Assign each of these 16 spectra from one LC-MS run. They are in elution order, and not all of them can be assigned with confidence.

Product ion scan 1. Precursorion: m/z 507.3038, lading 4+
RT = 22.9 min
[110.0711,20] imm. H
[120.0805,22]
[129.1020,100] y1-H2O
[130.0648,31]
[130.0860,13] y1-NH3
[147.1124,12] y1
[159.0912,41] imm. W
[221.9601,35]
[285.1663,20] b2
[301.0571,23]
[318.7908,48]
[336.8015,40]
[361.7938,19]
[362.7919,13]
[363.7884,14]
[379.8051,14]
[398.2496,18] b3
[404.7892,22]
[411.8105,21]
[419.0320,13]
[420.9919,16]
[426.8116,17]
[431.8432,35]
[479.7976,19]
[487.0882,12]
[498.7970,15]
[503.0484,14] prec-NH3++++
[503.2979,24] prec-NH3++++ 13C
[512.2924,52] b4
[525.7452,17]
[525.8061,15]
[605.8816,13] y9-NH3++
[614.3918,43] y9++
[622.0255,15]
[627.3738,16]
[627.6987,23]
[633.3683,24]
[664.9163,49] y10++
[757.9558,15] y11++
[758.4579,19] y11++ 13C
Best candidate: RQINWTVLYRRKHKK
Reliability: good
Mods: none
Calculated mass: 2025.1861 Da
Matched intensity: 46%
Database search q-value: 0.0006

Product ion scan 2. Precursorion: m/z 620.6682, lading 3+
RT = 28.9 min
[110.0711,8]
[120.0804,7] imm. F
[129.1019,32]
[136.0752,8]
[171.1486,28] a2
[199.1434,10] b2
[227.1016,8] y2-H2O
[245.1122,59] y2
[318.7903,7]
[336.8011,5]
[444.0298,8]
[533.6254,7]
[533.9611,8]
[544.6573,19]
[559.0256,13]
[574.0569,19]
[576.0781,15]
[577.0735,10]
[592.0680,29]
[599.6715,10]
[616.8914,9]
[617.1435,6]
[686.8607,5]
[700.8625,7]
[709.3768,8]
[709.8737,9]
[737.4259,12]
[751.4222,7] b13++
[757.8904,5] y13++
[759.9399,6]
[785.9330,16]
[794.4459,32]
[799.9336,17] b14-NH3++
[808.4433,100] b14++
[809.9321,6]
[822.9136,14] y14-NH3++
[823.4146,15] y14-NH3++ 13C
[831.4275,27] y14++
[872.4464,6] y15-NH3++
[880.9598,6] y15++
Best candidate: VVFVTRKNRQVCANPE
Reliability: good
Mods: none
Calculated mass: 1858.9836 Da
Matched intensity: 49%
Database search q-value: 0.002

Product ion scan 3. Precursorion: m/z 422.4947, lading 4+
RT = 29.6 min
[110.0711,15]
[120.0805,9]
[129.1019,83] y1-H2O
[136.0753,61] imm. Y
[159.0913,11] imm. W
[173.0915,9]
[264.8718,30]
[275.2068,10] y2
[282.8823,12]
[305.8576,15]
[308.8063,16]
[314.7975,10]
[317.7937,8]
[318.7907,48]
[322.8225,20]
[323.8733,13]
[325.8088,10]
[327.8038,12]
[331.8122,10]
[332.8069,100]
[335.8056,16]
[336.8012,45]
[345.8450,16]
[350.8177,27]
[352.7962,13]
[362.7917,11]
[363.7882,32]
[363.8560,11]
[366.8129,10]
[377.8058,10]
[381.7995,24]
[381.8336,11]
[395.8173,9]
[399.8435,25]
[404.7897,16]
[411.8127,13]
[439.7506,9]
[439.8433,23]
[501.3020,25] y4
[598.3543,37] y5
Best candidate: IKGDKVWVYPPEKK
Reliability: tentative

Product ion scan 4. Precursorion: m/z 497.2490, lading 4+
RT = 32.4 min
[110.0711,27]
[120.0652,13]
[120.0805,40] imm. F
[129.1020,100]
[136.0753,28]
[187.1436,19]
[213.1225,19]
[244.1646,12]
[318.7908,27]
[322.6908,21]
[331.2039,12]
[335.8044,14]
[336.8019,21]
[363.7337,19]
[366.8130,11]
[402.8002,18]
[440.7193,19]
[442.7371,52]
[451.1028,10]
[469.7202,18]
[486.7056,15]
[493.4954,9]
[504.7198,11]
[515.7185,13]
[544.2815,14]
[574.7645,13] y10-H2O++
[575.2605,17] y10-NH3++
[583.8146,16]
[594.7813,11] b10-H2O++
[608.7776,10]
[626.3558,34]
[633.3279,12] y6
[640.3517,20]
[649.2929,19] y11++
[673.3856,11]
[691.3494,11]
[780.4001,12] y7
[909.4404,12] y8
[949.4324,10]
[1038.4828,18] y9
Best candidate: KGEKFVMQEEFSRDGKA
Reliability: good
Mods: none
Calculated mass: 1984.9677 Da
Matched intensity: 19%
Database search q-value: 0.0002

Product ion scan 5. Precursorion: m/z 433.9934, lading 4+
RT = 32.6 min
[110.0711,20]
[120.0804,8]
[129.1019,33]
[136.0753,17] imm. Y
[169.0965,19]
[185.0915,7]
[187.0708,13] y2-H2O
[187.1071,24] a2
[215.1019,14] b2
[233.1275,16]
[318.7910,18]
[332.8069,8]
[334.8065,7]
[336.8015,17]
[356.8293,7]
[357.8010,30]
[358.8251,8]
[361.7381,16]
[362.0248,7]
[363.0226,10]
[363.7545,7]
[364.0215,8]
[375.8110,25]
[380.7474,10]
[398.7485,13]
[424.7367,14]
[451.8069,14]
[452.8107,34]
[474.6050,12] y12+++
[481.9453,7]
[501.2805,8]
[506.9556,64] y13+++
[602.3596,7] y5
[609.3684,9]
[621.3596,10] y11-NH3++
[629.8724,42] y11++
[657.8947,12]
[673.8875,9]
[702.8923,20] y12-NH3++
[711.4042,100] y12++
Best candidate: VDPYMRVAAKRLKEG
Reliability: good
Mods: none
Calculated mass: 1731.9454 Da
Matched intensity: 45%
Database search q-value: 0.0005

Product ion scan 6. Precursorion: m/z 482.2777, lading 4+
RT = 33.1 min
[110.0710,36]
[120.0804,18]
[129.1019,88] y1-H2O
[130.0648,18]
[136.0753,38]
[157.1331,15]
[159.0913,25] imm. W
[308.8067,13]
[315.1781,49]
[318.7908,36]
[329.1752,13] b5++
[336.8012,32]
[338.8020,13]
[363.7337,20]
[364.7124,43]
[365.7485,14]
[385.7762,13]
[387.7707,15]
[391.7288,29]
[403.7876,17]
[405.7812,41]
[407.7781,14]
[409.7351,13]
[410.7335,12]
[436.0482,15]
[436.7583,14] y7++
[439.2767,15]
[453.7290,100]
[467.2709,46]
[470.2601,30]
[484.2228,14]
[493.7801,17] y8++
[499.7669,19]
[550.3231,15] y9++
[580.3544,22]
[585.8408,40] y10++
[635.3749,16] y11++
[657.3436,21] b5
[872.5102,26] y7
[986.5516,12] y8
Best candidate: RKGEWVALNPLRKCQK
Reliability: good
Mods: none
Calculated mass: 1925.0782 Da
Matched intensity: 27%
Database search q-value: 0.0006

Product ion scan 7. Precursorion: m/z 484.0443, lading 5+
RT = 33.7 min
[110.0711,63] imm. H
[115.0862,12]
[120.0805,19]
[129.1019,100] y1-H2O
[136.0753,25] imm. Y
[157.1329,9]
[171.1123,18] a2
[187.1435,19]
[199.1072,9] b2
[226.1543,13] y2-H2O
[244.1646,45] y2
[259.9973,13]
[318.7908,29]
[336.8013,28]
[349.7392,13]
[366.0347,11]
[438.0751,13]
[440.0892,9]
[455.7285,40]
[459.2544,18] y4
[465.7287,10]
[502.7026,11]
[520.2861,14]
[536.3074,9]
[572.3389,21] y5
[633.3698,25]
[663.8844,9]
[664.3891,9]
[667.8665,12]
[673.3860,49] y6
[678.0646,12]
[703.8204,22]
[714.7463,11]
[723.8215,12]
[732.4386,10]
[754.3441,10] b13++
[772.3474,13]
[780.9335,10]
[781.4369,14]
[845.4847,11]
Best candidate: TPTEKDEYACRVNHVTLSQPK
Reliability: good
Mods: none
Calculated mass: 2415.1853 Da
Matched intensity: 46%
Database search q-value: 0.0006

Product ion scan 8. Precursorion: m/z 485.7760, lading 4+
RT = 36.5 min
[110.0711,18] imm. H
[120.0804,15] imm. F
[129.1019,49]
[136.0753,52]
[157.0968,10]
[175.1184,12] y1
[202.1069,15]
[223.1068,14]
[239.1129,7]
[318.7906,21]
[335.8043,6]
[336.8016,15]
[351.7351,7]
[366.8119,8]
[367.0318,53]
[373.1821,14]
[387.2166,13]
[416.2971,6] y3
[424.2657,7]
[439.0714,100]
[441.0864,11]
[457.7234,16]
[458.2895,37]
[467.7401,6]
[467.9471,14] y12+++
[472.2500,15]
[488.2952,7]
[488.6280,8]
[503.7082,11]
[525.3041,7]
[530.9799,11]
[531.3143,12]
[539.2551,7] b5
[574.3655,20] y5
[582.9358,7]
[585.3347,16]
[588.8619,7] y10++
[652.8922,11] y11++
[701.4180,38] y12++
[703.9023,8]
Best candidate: GDKTHPQFRSIVSALKR
Reliability: good
Mods: none
Calculated mass: 1939.0752 Da
Matched intensity: 21%
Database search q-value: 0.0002

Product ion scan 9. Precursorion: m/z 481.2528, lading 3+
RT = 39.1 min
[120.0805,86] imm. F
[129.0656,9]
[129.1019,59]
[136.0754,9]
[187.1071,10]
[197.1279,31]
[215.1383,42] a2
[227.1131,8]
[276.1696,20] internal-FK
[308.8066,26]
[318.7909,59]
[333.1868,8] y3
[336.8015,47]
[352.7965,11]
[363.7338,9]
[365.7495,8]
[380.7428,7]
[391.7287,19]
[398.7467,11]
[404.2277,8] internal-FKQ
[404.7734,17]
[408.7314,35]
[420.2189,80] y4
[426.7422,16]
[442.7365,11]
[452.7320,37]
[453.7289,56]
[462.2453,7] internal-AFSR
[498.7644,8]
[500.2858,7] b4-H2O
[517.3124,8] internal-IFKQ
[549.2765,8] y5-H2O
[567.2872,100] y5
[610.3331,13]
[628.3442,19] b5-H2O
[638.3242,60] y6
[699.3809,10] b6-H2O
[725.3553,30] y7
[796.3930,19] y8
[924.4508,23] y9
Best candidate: EIFKQASAFSRAS
Reliability: firm
Mods: none
Calculated mass: 1440.7361 Da
Matched intensity: 51%
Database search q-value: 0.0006

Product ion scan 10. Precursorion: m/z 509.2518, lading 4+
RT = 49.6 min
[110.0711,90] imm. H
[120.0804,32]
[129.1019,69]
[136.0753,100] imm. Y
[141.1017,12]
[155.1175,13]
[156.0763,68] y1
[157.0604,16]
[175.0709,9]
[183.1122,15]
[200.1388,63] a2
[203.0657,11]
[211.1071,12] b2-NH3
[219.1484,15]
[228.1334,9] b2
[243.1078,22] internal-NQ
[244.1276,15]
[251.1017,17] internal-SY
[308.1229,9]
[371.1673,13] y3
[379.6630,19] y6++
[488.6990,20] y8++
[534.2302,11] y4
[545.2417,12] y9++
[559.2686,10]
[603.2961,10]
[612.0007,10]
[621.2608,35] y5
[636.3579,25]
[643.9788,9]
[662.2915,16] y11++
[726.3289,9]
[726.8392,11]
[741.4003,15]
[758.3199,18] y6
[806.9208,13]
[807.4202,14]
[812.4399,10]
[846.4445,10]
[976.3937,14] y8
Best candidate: NINQIKAYISMHSYSQH
Reliability: firm
Mods: none
Calculated mass: 2032.9789 Da
Matched intensity: 60%
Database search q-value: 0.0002

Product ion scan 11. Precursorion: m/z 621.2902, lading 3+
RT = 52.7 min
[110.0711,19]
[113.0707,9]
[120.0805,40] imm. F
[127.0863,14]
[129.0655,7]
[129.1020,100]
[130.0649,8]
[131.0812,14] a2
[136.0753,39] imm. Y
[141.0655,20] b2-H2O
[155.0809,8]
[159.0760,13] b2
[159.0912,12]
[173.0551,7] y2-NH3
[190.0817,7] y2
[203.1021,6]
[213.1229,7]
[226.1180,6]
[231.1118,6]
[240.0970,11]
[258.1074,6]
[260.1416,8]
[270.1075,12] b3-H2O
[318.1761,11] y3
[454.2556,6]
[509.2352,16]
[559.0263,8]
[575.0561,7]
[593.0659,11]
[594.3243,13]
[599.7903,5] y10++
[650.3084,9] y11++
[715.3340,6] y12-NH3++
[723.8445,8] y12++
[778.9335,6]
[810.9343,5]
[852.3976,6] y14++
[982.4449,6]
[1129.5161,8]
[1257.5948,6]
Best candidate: GTEQFTAMRDLYMKNG
Reliability: good
Mods: none
Calculated mass: 1860.8499 Da
Matched intensity: 38%
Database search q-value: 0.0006

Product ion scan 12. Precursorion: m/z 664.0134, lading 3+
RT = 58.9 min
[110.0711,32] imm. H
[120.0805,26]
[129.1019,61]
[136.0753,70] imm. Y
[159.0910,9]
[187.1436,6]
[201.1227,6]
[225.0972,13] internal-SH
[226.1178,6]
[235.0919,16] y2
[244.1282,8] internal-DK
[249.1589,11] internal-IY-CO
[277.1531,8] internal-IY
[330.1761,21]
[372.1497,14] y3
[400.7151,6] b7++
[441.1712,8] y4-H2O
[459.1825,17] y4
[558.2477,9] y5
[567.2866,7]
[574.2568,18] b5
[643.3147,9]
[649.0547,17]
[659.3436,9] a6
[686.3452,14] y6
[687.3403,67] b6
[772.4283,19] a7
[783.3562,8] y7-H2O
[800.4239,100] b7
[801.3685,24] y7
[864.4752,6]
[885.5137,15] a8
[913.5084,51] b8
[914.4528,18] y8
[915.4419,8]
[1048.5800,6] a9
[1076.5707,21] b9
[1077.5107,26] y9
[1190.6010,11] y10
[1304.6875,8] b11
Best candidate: SDRNTLIIYLDKVSHSE
Reliability: firm
Mods: none
Calculated mass: 1989.0167 Da
Matched intensity: 77%
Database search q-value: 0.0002

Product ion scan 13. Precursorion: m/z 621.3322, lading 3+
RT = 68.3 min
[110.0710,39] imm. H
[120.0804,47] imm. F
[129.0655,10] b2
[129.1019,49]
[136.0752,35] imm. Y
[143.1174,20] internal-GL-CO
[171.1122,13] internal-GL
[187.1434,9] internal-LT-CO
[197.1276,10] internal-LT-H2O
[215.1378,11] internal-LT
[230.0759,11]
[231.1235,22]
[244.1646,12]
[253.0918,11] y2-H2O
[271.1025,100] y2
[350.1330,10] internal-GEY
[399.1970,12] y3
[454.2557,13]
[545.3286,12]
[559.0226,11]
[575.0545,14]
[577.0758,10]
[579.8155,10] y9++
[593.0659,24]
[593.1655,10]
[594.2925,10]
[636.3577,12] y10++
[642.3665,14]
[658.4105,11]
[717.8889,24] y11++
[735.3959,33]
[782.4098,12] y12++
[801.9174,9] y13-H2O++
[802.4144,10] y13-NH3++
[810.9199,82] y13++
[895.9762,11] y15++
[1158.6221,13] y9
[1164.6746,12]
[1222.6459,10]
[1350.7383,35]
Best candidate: AGLGEYLFERLTLKHD
Reliability: firm
Mods: none
Calculated mass: 1860.9734 Da
Matched intensity: 62%
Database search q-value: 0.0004

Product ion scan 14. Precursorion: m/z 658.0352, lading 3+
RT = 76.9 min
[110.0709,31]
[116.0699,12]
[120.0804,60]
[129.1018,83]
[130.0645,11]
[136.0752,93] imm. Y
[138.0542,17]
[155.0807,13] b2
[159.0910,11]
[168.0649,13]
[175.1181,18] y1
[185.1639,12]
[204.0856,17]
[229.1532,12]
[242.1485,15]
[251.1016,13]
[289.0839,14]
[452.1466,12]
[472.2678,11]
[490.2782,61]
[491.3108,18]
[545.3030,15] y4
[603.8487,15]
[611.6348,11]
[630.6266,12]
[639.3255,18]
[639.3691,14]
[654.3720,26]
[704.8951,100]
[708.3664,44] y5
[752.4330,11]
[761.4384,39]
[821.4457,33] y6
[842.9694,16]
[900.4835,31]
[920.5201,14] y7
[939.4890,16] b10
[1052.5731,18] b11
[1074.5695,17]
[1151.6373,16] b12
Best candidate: GPLPPGPPPEIVIYQELR
Reliability: good
Mods: none
Calculated mass: 1971.0829 Da
Matched intensity: 28%
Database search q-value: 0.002

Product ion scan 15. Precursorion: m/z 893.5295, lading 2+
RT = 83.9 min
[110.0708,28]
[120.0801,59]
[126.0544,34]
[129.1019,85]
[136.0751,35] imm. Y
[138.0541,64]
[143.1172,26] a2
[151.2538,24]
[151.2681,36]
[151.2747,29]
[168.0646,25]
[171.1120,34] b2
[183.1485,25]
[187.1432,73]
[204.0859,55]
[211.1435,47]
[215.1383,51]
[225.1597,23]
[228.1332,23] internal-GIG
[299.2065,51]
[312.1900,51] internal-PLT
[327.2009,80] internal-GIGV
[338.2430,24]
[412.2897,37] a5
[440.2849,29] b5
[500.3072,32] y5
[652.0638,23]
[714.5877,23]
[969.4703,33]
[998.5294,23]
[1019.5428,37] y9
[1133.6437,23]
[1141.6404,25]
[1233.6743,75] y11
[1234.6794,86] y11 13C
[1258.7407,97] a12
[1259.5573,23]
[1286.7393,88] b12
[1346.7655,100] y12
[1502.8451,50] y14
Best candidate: IGIGVITIERAYPLTLG
Reliability: good
Mods: none
Calculated mass: 1785.0400 Da
Matched intensity: 49%
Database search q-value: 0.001

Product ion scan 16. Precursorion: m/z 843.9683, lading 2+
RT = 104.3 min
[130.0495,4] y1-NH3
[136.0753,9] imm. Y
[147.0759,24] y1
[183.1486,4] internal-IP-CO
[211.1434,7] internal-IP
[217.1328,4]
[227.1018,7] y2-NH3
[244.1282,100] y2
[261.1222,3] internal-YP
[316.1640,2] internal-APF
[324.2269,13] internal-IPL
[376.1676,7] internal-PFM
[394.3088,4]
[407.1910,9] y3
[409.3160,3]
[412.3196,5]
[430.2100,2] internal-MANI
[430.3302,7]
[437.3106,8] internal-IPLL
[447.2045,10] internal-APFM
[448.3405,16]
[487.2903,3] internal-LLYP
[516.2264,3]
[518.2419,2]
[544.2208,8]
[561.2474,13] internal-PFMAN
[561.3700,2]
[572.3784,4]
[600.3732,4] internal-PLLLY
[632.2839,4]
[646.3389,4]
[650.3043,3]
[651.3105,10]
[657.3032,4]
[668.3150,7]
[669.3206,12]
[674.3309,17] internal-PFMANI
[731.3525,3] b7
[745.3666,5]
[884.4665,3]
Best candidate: VAPFMANIPLLLYPQ
Reliability: good
Mods: none
Calculated mass: 1685.9215 Da
Matched intensity: 69%
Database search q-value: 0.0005

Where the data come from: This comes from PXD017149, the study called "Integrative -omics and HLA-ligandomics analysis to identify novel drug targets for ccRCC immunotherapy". Taxon: Homo sapiens. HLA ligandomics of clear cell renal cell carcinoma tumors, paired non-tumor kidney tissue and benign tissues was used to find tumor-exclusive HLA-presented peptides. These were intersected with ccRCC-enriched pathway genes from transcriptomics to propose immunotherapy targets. HLA class I (W6/32) and class II (Tü39, L243) peptide complexes immunoaffinity purified from tissue; peptides analysed by reversed-phase nanoLC-MS/MS on LTQ Orbitrap, five technical replicates per sample; Proteome Discoverer search, unspecific cleavage, 5% FDR. Sample details: material: tumor tissue; clinical group: clear cell renal cell carcinoma; extract: HLA class II peptides (Tü39 and L243 immunoprecipitation). The spectra come from peptides that were not subjected to protease digestion. Instrument used: LTQ Orbitrap. Fragmentation used: HCD.